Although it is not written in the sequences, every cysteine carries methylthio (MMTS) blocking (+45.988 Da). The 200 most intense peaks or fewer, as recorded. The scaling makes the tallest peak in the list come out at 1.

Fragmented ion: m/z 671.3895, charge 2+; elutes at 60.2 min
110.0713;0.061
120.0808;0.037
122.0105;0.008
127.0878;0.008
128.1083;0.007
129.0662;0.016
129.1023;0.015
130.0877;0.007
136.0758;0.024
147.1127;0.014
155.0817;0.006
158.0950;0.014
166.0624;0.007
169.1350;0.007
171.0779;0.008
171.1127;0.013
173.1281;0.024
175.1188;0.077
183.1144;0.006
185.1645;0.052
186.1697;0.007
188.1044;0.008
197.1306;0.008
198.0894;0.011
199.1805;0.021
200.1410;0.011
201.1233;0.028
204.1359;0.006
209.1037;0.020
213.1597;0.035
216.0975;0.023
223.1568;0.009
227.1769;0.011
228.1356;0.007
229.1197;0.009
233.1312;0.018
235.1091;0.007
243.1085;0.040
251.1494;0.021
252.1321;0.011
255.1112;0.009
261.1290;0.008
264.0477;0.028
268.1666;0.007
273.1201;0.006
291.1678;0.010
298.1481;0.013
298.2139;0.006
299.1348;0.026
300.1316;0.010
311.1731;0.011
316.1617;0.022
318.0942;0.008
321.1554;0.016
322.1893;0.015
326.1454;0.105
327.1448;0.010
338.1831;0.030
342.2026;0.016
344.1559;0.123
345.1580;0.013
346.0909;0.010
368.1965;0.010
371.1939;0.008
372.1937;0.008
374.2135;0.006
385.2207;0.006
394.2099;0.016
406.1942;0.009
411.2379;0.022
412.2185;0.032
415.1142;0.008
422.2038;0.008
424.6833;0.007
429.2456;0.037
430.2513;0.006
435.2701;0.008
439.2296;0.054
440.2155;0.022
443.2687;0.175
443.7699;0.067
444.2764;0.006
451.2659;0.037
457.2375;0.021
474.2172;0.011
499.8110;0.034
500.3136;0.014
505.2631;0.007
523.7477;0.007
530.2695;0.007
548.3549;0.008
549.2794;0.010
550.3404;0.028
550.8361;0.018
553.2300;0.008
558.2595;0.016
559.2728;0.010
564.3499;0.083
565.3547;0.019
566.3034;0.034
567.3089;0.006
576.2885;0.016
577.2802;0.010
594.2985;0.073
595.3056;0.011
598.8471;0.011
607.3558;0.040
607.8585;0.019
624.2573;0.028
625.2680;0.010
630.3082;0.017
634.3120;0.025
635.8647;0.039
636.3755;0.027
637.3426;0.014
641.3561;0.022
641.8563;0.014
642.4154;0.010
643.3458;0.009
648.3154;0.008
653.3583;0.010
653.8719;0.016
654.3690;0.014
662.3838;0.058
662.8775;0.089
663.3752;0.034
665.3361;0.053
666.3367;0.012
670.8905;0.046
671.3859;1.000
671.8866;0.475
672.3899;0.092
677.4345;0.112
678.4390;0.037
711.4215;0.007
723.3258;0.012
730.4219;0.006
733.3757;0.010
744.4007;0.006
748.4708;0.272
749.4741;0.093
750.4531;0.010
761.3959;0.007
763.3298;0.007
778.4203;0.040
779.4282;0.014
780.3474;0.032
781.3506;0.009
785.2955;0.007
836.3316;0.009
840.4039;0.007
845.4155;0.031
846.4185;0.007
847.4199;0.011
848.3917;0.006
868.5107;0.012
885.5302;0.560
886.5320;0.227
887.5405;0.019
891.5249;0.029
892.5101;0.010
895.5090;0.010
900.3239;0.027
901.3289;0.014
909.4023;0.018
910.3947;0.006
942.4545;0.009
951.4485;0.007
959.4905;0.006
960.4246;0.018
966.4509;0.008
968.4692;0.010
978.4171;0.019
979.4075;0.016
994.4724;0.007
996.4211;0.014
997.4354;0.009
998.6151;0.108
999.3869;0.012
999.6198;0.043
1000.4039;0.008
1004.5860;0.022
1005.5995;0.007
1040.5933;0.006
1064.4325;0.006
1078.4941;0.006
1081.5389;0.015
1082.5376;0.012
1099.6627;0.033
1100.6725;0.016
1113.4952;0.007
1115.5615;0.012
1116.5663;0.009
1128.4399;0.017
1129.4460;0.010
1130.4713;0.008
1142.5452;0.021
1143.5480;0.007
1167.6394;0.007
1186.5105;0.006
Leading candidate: AGNTIHAILLYR (0.99)
Modified residues: none; Monoisotopic mass: 1340.7565 Da; Bonds covered: 11 of 11; From protein: Carnitine O-palmitoyltransferase 1, liver isoform (Cpt1a, P32198); Residues: 272-283; Observed mass: 1340.764 Da
Peak assignments: [(110.07, "H immonium"), (129.07, "b2"), (136.08, "Y immonium"), (158.10, "y1-NH3"), (175.12, "y1"), (188.10, "internal NT-CO"), (199.18, "internal IL-CO"), (209.10, "internal HA"), (216.10, "internal NT"), (223.16, "internal IH-CO"), (227.18, "internal IL"), (243.11, "b3"), (251.15, "internal IH"), (273.12, "internal GNT"), (298.21, "internal AIL"), (316.16, "a4"), (321.16, "y2-NH3"), (322.19, "internal IHA"), (326.15, "b4-H2O"), (338.18, "y2"), (344.16, "b4"), (345.16, "b4 13C"), (429.25, "a5"), (430.25, "a5 13C"), (435.27, "internal IHAI"), (439.23, "b5-H2O"), (440.22, "b5-NH3"), (443.27, "y7²⁺"), (443.77, "y7²⁺ 13C"), (451.27, "y3"), (457.24, "b5"), (499.81, "y8²⁺"), (500.31, "y8²⁺ 13C"), (564.35, "y4"), (565.35, "y4 13C"), (566.30, "a6"), (567.31, "a6 13C"), (576.29, "b6-H2O"), (594.30, "b6"), (595.31, "b6 13C"), (598.85, "y10-NH3²⁺"), (607.36, "y10²⁺"), (607.86, "y10²⁺ 13C"), (635.86, "y11²⁺"), (637.34, "a7"), (648.32, "b7-NH3"), (662.38, "parent-H2O²⁺"), (662.88, "parent-NH3²⁺"), (663.38, "parent-NH3²⁺ 13C"), (665.34, "b7"), (666.34, "b7 13C"), (671.39, "parent²⁺"), (671.89, "parent²⁺ 13C"), (672.39, "parent²⁺ 13C2"), (677.43, "y5"), (678.44, "y5 13C"), (748.47, "y6"), (749.47, "y6 13C"), (761.40, "b8-NH3"), (778.42, "b8"), (779.43, "b8 13C"), (868.51, "y7-NH3"), (885.53, "y7"), (886.53, "y7 13C"), (887.54, "y7 13C2"), (998.62, "y8"), (999.62, "y8 13C"), (1004.59, "b10"), (1099.66, "y9"), (1100.67, "y9 13C")]

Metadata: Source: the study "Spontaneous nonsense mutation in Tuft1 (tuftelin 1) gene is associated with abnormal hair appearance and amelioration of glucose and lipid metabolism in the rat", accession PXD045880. In terms of species, the sample is from Rattus norvegicus. Recorded for this sample: strain: BXH6 recombinant inbred; material: liver; genotype: Tuft1 nonsense mutant. Proteolytic enzyme: trypsin. Tandem mass spectra were obtained on Orbitrap Exploris 480 by means of HCD fragmentation.